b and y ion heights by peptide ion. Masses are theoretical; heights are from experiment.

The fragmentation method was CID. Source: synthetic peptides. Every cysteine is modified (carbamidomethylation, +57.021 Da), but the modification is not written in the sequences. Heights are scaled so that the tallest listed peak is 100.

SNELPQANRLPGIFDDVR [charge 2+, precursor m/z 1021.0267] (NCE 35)
389.214 | 14 [y3]
504.241 | 1 [y4]
651.310 | 5 [y5]
764.394 | 1 [y6]
799.426 | 10 [y14 2+]
821.415 | 3 [y7]
855.968 | 54 [y15 2+]
918.468 | 23 [y8]
920.489 | 6 [y16 2+]
933.971 | 1 [b17 2+]
977.511 | 3 [y17 2+]
1010.501 | 7 [b9]
1031.552 | 5 [y9]
1123.585 | 10 [b10]
1277.660 | 2 [b12]
1390.744 | 3 [b13]
1537.812 | 6 [b14]
1652.839 | 32 [b15]
1767.866 | 100 [b16]
1866.934 | 4 [b17]

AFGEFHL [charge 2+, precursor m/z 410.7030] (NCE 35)
219.113 | 31 [b2]
276.134 | 2 [b3]
375.184 | 9 [y6 2+]
416.229 | 4 [y3]
545.272 | 3 [y4]
602.293 | 100 [y5]
749.362 | 2 [y6]

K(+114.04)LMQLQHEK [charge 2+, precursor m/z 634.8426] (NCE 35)
271.140 | 2 [y4 2+]
276.155 | 8 [y2]
356.229 | 24 [b2]
364.710 | 1 [b5 2+]
413.214 | 29 [y3]
428.739 | 3 [b6 2+]
457.232 | 1 [y7 2+]
487.270 | 32 [b3]
497.269 | 4 [b7 2+]
513.774 | 3 [y8 2+]
541.273 | 17 [y4]
561.790 | 20 [b8 2+]
615.328 | 14 [b4]
654.357 | 22 [y5]
728.412 | 19 [b5]
782.416 | 27 [y6]
856.471 | 21 [b6]
913.456 | 100 [y7]
993.530 | 20 [b7]
1026.540 | 13 [y8]
1122.572 | 12 [b8]

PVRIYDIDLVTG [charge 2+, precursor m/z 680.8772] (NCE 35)
276.155 | 4 [y3]
353.230 | 4 [b3]
389.239 | 1 [y4]
429.248 | 4 [b7 2+]
466.314 | 2 [b4]
486.761 | 23 [b8 2+]
504.266 | 3 [y5]
543.303 | 100 [b9 2+]
592.837 | 50 [b10 2+]
617.350 | 2 [y6]
629.377 | 14 [b5]
632.351 | 1 [y11 2+]
643.361 | 83 [b11 2+]
744.404 | 9 [b6]
857.488 | 17 [b7]
972.515 | 20 [b8]
1085.599 | 40 [b9]
1184.667 | 41 [b10]

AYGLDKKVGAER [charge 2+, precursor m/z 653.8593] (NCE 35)
235.108 | 13 [b2]
292.129 | 25 [b3]
304.162 | 4 [y2]
375.199 | 7 [y3]
394.243 | 13 [y7 2+]
405.213 | 9 [b4]
432.220 | 60 [y4]
438.253 | 3 [b8 2+]
451.756 | 17 [y8 2+]
466.764 | 4 [b9 2+]
502.282 | 4 [b10 2+]
508.298 | 13 [y9 2+]
520.240 | 31 [b5]
531.289 | 85 [y5]
536.809 | 100 [y10 2+]
566.803 | 11 [b11 2+]
618.341 | 68 [y11 2+]
648.335 | 3 [b6]
659.383 | 39 [y6]
776.430 | 24 [b7]
787.478 | 92 [y7]
875.499 | 23 [b8]
902.505 | 60 [y8]
932.520 | 8 [b9]
1003.557 | 4 [b10]
1015.589 | 3 [y9]
1072.611 | 23 [y10]
1132.600 | 32 [b11]

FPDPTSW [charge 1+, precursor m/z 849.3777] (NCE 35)
245.128 | 3 [b2]
292.129 | 18 [y2]
360.155 | 14 [b3]
393.177 | 13 [y3]
457.208 | 2 [b4]
490.230 | 100 [y4]
558.256 | 25 [b5]
605.257 | 15 [y5]
645.288 | 42 [b6]
702.309 | 32 [y6]